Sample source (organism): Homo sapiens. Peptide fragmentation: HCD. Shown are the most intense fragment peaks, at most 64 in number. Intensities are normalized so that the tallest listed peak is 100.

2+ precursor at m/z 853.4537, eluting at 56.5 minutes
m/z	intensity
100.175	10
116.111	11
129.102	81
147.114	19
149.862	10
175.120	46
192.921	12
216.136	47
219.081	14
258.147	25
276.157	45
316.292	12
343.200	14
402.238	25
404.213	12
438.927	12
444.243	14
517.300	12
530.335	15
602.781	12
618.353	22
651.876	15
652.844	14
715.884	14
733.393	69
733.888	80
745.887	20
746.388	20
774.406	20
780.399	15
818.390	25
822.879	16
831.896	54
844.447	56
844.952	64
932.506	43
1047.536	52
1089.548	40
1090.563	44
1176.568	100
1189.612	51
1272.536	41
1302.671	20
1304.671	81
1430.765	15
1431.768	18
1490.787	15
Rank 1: SKSVKEDSNLTLQEK (prob. 99%)
Chemical formula: C71H124N20O28
Calculated monoisotopic mass: 1704.8894 Da
Intensity explained: 64%
Backbone bonds with an ion: 10 of 14
Protein's organism: Homo sapiens
Measured neutral mass: 1704.893 Da
Order not fixed by the main ion series: S1-K2, S3-V4, S8-L10
Fragment assignments: y1-H2O (129.10), y1 (147.11), b2 (216.14), y2-H2O (258.15), y2 (276.16), int TLQ (343.20), b4 (402.24), y3 (404.21), y4 (517.30), b5 (530.34), y5 (618.35), y11++ (652.84), b13++ (715.88), y13++ (745.89), y13++ iso1 (746.39), b7 (774.41), b14++ (780.40), precursor-H2O++ (844.45), precursor-NH3++ (844.95), y8 (932.51), y9 (1047.54), y10 (1176.57), b11 (1189.61), b12 (1302.67), y11 (1304.67), b13 (1430.77), b13 iso1 (1431.77), y13 (1490.79)